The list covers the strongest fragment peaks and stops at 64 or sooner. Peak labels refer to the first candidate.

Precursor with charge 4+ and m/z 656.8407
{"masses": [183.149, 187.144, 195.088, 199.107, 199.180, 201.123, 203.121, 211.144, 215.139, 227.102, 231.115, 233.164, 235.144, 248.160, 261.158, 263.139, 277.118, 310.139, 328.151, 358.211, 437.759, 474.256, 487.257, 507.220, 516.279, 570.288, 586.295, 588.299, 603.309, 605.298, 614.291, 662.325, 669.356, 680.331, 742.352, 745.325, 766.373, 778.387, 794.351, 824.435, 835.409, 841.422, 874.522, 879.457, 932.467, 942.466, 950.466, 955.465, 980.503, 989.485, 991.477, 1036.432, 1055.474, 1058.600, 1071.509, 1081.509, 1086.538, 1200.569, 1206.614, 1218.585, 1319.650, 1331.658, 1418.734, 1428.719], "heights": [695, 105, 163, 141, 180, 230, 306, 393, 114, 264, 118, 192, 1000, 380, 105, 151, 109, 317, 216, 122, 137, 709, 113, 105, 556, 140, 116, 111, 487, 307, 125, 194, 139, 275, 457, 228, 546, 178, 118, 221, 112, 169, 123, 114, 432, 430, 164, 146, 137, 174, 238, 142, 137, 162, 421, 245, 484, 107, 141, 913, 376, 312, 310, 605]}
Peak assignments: 516.279 y5, 603.309 y6 +S, 766.373 y7 +Y, 879.457 y8 +I, 980.503 y9 +T, 1206.614 y11 +PE, 195.088 b2 +GH, 680.331 b6, 1319.650 b12, 1418.734 b13 +V, 201.123 y2-NH3, 662.325 b6-H2O, 310.139 internal PET-H2O, 328.151 internal PET
Peptide: GHEDKIPISIDNVPETIYSPSNAK (0.90)
Theoretical neutral mass: 2623.3130 Da
Intensity explained: 24%
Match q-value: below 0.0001
Protein match: serine--tRNA ligase (G4VIZ9)
Position in protein: 481-504
Measured neutral mass: 2623.334 Da
Order not shown by the fragments: G1-H2, E3-I6, P7-N12, P14-E15, P20-K24
Further peaks fit a co-eluting peptide: ILPGPGPFNWSK (2+, m/z 656.86): 778.387 y6, 835.409 y7, 932.467 y8, 989.485 y9, 1086.538 y10

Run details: The biological material was derived from Schistosoma mansoni. Sample details: material: male head; time: adult, 45 days after mouse infection; sex: male. enzyme=trypsin.